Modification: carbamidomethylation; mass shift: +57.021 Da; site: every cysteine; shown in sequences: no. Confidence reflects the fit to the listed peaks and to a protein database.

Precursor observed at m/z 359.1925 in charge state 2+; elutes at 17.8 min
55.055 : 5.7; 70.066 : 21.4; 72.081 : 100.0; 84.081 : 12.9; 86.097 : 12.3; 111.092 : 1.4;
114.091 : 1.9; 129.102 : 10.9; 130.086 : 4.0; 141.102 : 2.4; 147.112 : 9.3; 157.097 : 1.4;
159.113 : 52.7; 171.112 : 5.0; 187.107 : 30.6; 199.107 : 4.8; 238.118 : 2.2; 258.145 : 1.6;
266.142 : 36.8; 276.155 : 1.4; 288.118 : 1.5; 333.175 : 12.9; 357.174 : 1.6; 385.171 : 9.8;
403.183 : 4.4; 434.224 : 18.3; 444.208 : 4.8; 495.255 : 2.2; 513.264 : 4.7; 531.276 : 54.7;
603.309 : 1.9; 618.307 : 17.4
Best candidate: VSPTGEK
Probability correct: 99%
Modifications: none
Explained intensity: 91%
Bonds covered: 6 of 6
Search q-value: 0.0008
Neutral mass: 716.370 Da
Stretches of unproven order: none
Fragment assignments: Imm-V = 72.081, y5 = 531.276, a2 = 159.113, y5^2 = 266.142, b2 = 187.107, Imm-P = 70.066, y4 = 434.224, y6 = 618.307, y3 = 333.175, Imm-K-NH3 = 84.081, y1-H2O = 129.102, int PTGE = 385.171, y1 = 147.112, int PT-CO = 171.112, int PT = 199.107, y5-H2O = 513.264, y1-NH3 = 130.086, y2-H2O = 258.145, int TGE = 288.118, y2 = 276.155

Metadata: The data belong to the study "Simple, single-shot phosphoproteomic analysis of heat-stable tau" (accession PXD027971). Species in the dataset: Macaca mulatta and Rattus norvegicus. Recorded for this sample: material: dorsolateral prefrontal cortex; time: 19.5 years of age; age group: aged, low tau phosphorylation; extract: heat-stable fraction, total lysate (unenriched). Digestion of the proteins employed trypsin. Data were collected on Q Exactive.